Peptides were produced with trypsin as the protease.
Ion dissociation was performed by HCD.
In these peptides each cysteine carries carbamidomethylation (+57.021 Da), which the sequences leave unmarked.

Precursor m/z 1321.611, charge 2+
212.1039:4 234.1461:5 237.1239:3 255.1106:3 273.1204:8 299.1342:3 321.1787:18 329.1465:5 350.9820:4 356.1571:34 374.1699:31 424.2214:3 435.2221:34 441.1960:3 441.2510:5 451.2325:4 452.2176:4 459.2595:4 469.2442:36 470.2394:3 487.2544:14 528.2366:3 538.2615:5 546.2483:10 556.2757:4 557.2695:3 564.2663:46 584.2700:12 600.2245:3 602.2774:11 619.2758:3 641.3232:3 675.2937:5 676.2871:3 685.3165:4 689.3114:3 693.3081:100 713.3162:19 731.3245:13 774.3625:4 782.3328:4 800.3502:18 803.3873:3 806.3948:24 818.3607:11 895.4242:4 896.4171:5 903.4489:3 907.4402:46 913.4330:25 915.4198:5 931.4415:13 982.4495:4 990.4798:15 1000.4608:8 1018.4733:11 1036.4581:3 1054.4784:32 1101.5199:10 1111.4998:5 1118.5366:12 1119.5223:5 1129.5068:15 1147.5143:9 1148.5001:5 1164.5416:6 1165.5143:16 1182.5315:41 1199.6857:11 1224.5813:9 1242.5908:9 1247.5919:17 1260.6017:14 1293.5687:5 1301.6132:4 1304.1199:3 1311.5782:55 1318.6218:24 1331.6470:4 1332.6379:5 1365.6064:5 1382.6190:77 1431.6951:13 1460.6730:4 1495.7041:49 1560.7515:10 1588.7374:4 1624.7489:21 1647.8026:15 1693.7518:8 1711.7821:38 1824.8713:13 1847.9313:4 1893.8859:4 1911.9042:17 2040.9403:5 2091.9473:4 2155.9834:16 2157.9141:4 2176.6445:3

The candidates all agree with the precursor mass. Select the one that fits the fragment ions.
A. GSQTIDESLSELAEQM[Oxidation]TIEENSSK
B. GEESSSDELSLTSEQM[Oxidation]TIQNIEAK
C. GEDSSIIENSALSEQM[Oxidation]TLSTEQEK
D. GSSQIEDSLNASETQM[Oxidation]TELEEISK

A, sequence GSQTIDESLSELAEQM[Oxidation]TIEENSSK. Matched b and y ions stand at 31 for A, 0 for B, 0 for C and 3 for D.

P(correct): 0.99
Matched peaks: 234.15 = y2, 255.11 = b3-H2O, 273.12 = b3, 321.18 = y3, 329.15 = internal AEQ, 356.16 = b4-H2O, 374.17 = b4, 435.22 = y4, 459.26 = a5, 469.24 = b5-H2O, 487.25 = b5, 546.25 = y5-H2O, 564.27 = y5, 584.27 = b6-H2O, 602.28 = b6, 675.29 = y6-H2O, 676.29 = y6-NH3, 693.31 = y6, 713.32 = b7-H2O, 731.32 = b7, 800.35 = b8-H2O, 806.39 = y7, 818.36 = b8, 903.45 = a9, 907.44 = y8, 913.43 = b9-H2O, 931.44 = b9, 990.48 = a10, 1000.46 = b10-H2O, 1018.47 = b10, 1036.46 = y9-H2O, 1054.48 = y9, 1118.54 = y10-CH4SO, 1119.52 = a11, 1129.51 = b11-H2O, 1147.51 = b11, 1165.51 = y10-NH3, 1182.53 = y10, 1242.59 = b12-H2O, 1260.60 = b12, 1293.57 = y11-H2O, 1311.58 = y11, 1318.62 = y12-CH4SO, 1331.65 = b13, 1382.62 = y12, 1431.70 = y13-CH4SO, 1460.67 = b14, 1495.70 = y13, 1560.75 = a15, 1588.74 = b15, 1624.75 = y14, 1693.75 = y15-H2O, 1711.78 = y15, 1824.87 = y16, 1893.89 = y17-H2O, 1911.90 = y17, 2040.94 = y18, 2155.98 = y19